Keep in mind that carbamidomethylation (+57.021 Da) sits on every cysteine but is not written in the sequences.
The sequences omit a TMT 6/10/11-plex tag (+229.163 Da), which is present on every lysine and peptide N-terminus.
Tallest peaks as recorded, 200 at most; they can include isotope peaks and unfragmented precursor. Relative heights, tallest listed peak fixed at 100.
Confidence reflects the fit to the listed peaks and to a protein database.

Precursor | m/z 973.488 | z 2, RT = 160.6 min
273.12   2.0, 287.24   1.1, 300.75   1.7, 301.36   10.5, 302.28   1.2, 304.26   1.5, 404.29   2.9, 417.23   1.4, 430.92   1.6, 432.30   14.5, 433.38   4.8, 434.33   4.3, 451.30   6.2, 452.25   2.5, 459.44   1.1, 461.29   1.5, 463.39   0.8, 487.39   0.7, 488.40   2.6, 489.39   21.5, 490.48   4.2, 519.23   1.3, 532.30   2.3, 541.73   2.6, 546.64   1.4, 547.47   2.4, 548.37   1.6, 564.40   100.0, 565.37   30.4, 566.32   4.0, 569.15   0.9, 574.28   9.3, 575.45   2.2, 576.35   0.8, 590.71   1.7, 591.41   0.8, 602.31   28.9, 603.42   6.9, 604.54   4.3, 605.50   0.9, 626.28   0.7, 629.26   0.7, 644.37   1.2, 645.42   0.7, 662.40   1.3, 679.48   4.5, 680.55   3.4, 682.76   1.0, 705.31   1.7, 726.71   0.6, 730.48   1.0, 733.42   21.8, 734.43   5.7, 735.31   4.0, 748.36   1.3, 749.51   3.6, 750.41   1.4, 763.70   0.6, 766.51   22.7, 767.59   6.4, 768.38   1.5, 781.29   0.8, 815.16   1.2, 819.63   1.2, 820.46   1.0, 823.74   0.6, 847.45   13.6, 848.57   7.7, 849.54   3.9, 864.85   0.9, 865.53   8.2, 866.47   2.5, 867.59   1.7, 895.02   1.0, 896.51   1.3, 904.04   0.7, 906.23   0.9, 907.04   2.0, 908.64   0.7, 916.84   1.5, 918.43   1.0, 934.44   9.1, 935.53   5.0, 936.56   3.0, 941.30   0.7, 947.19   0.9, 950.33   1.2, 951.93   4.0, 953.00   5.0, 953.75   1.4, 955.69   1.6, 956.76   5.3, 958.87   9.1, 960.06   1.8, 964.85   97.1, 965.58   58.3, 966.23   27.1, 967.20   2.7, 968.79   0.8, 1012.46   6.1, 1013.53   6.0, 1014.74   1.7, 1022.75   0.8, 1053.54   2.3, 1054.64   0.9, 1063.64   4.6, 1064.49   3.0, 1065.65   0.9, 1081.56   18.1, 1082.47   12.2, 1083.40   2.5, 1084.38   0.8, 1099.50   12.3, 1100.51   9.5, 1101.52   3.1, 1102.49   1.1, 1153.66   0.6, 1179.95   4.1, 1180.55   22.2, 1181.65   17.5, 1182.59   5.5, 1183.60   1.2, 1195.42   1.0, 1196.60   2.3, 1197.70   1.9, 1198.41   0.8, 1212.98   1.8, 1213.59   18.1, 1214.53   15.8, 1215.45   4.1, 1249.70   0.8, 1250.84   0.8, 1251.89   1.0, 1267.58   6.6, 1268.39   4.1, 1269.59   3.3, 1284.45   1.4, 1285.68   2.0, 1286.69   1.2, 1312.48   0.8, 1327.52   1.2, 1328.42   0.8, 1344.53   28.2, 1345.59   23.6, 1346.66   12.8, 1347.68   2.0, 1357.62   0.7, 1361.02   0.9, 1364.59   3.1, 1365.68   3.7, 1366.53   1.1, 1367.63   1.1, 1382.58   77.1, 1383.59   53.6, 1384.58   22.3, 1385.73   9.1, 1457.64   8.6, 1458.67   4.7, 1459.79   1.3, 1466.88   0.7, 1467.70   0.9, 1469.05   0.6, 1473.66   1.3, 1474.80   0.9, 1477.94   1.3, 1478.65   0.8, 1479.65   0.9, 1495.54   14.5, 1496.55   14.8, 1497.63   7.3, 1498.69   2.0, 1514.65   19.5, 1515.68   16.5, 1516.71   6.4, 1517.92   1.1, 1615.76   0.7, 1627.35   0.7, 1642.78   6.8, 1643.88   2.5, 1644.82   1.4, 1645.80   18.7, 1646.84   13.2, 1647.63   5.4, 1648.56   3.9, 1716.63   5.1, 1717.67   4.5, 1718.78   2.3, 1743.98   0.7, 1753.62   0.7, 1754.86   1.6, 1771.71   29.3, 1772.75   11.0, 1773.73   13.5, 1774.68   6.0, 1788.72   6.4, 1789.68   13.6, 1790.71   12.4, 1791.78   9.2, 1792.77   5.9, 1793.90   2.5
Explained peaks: 301.36 b1 | 404.29 a2 | 432.30 b2 | 451.30 y3 | 452.25 y3 iso1 | 489.39 b3 | 490.48 b3 iso1 | 564.40 y4 | 565.37 y4 iso1 | 574.28 a4 | 602.31 b4 | 603.42 b4 iso1 | 679.48 y5 | 733.42 b5 | 734.43 b5 iso1 | 766.51 y6 | 767.59 y6 iso1 | 847.45 b6 | 865.53 y7 | 866.47 y7 iso1 | 934.44 b7 | 935.53 b7 iso1 | 964.85 parent-H2O(2+) | 1012.46 y8 | 1053.54 a8 | 1063.64 b8-H2O | 1081.56 b8 | 1082.47 b8 iso1 | 1099.50 y9 | 1100.51 y9 iso1 | 1180.55 b9 | 1181.65 b9 iso1 | 1196.60 y10-NH3 | 1197.70 y10-NH3 iso1 | 1213.59 y10 | 1214.53 y10 iso1 | 1267.58 b10 | 1268.39 b10 iso1 | 1344.53 y11 | 1345.59 y11 iso1 | 1364.59 b11-H2O | 1365.68 b11-NH3 | 1366.53 b11-NH3 iso1 | 1382.58 b11 | 1383.59 b11 iso1 | 1457.64 y12 | 1458.67 y12 iso1 | 1495.54 b12 | 1514.65 y13 | 1515.68 y13 iso1 | 1642.78 b13 | 1643.88 b13 iso1 | 1645.80 y14 | 1646.84 y14 iso1 | 1771.71 b14 | 1772.75 b14 iso1
Best hit: AMGIMNSFVSDIFER - 0.99
Chemical formula: C83[13C]4H137N20[15N]O25S2
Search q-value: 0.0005
Observed mass: 1944.961 Da
Order not shown by the fragments: none

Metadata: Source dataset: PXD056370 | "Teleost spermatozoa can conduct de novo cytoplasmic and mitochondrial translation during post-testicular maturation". Source organism: Sparus aurata. Digestion of the proteins employed trypsin. Fragmentation: CID. MS2 resolution: low (0.5 m/z tolerance).